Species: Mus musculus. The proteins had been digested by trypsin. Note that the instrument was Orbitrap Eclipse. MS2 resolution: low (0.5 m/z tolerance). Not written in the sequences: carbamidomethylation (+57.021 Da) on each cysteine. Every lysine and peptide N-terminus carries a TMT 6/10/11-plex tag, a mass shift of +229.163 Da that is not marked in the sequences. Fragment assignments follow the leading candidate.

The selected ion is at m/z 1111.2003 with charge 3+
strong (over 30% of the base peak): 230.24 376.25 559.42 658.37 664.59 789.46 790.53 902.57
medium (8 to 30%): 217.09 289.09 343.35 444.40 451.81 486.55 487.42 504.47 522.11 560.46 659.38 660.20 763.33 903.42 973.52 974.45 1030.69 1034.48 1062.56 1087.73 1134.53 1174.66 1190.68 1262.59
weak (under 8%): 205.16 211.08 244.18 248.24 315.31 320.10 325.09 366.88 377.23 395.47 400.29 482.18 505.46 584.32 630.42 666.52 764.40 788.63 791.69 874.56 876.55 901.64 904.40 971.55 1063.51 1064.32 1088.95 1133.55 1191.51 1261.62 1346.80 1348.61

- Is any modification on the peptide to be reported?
  Yes. On the peptide: oxidation on M17.

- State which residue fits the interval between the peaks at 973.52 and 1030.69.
  The separation is 57.17, consistent with glycine (G) at residue mass 57.02.

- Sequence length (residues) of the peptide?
  Number of residues: 28.

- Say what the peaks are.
  y1 = 376.25; y2 = 504.47; y3 = 664.59; y4 = 763.33; y5 = 876.55; y6 = 973.52; y7 = 1030.69; y8 = 1087.73; y9 = 1174.66; y11 = 1346.80; b1 = 343.35; b2 = 444.40; b3 = 559.42; b4 = 658.37; b5 = 789.46; b6 = 902.57; b6 2+ = 451.81; b7 = 1062.56; b8 = 1133.55; b9 = 1190.68; b10 = 1261.62; b11 = 1348.61; a1 = 315.31; a4 = 630.42; a6 = 874.56; y1 isotope = 377.23; y2 isotope = 505.46; b3 isotope = 560.46; b4 isotope = 659.38; y4 isotope = 764.40; b5 isotope = 790.53; b6 isotope = 903.42; y6 isotope = 974.45; b7 isotope = 1063.51; b9 isotope = 1191.51

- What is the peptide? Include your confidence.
  ITDVMICAGASGVSSCM(ox)GDSGGPLVCQK - secure, 99%

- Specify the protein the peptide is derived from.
  Chymotrypsinogen B (Ctrb1, Q9CR35), residues 194 to 221.

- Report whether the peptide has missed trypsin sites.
  No site was missed.

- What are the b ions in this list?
  b1, b2, b3, b4, b5, b6, b7, b8, b9, b10 and b11.